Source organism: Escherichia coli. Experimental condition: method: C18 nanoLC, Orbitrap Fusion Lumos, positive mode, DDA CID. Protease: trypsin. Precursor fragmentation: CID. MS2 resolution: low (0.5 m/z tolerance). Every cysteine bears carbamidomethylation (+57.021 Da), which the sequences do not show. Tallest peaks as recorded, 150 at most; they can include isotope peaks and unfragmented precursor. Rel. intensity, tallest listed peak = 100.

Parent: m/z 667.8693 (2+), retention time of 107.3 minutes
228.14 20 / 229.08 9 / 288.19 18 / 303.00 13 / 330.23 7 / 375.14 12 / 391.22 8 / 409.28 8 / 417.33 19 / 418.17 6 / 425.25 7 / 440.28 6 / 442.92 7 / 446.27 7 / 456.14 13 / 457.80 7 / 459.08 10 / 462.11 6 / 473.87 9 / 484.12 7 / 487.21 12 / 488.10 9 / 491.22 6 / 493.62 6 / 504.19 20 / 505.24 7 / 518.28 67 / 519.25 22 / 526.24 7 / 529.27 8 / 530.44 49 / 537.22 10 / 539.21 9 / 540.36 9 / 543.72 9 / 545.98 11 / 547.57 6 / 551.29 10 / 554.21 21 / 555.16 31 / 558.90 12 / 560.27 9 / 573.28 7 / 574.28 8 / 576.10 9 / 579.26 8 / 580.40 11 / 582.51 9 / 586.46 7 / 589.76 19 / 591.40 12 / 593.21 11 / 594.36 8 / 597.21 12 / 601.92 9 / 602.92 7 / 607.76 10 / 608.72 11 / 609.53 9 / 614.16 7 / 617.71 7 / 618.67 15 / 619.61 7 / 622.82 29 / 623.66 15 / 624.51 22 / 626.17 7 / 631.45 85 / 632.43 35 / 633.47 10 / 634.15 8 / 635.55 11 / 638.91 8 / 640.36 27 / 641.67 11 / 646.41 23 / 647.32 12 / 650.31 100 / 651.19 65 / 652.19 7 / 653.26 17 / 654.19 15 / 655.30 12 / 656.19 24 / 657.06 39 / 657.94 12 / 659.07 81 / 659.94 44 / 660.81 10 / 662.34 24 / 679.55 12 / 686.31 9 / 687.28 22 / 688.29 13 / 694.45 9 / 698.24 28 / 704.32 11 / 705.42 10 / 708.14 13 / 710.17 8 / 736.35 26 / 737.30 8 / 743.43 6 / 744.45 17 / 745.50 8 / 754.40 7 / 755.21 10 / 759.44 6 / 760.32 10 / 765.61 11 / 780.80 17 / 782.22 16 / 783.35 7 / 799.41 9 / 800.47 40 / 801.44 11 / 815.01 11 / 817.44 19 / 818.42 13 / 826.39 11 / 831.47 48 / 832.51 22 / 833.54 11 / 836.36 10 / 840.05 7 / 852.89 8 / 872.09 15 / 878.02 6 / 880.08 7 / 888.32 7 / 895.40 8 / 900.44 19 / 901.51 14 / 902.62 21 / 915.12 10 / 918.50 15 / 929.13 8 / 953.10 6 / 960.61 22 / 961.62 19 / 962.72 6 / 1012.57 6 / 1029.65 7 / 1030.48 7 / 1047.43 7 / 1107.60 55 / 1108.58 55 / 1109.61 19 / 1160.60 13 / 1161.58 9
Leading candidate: LNFESILTELR
Match confidence: almost certain
Chemical formula: C60H99N15O19 | Theoretical neutral mass: 1333.7242 Da | Precursor mass error: -0.1 ppm | Protein match: Type I restriction enzyme EcoKI specificity subunit (hsdS, P05719) | Location: 226-236 | Observed mass: 1333.724 Da | Order not fixed by the main ion series: L1-N2
Assigned peaks: b2 (228.14), y2 (288.19), b3 (375.14), y3 (417.33), y3 M+1 (418.17), b4-NH3 (487.21), b4 (504.19), b4 M+1 (505.24), y4 (518.28), y4 M+1 (519.25), b5-H2O (573.28), b5-NH3 (574.28), b5 (591.40), y5 (631.45), y5 M+1 (632.43), precursor-H2O 2+ (659.07), b6-H2O (686.31), b6-NH3 (687.28), b6-NH3 M+1 (688.29), b6 (704.32), y6 (744.45), y6 M+1 (745.50), b7-H2O (799.41), b7 (817.44), b7 M+1 (818.42), y7 (831.47), y7 M+1 (832.51), b8-H2O (900.44), b8 (918.50), y8 (960.61), b9-H2O (1029.65), b9 (1047.43), y9 (1107.60), b10 (1160.60), b10 M+1 (1161.58)